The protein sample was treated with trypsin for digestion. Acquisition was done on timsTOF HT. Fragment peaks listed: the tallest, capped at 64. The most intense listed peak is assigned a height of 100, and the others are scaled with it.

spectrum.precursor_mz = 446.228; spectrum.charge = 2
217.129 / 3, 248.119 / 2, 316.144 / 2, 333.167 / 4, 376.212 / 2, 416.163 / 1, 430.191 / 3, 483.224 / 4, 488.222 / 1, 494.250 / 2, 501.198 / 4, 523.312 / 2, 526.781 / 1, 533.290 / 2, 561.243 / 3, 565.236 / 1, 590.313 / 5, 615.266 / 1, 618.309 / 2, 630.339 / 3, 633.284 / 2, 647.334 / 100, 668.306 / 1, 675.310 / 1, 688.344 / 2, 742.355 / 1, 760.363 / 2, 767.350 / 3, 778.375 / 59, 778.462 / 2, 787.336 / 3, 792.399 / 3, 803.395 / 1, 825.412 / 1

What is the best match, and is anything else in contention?
IMGGSLDAK
Confidence: 98%

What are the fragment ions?
316.144 -> y3-NH3+, 533.290 -> y5+, 590.313 -> y6+, 647.334 -> y7+, 760.363 -> y8-H2O+, 778.375 -> y8+